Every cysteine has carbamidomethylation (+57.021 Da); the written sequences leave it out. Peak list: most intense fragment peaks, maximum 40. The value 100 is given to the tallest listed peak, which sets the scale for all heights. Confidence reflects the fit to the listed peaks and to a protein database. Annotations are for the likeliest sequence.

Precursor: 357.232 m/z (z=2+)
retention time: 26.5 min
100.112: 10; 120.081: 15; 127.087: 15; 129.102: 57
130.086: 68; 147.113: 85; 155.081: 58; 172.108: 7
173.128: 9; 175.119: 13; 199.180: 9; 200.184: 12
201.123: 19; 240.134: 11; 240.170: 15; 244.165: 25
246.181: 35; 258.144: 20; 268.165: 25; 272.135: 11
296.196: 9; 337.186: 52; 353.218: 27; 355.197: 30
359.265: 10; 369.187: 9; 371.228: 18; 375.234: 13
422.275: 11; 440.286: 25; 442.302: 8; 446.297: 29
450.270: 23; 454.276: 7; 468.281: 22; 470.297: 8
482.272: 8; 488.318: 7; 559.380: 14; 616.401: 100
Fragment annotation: [(147.113, "y1"), (246.181, "y2"), (359.265, "y3"), (446.297, "y4"), (559.380, "y5"), (616.401, "y6"), (155.081, "b2"), (268.165, "b3"), (355.197, "b4"), (468.281, "b5"), (129.102, "y1-H2O"), (130.086, "y1-NH3"), (337.186, "b4-H2O"), (450.270, "b5-H2O"), (127.087, "a2"), (240.170, "a3"), (440.286, "a5"), (173.128, "internal-IS-CO"), (201.123, "internal-IS"), (240.134, "internal-GIS-H2O"), (258.144, "internal-GIS"), (371.228, "internal-GISL")]
Peptide matches:
* PGISLVK: 50%
* PGLSLVK: 50%
These differ only by I and L, which have the same mass.

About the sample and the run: Enzyme used for proteolysis: trypsin. Acquired on Q Exactive HF-X.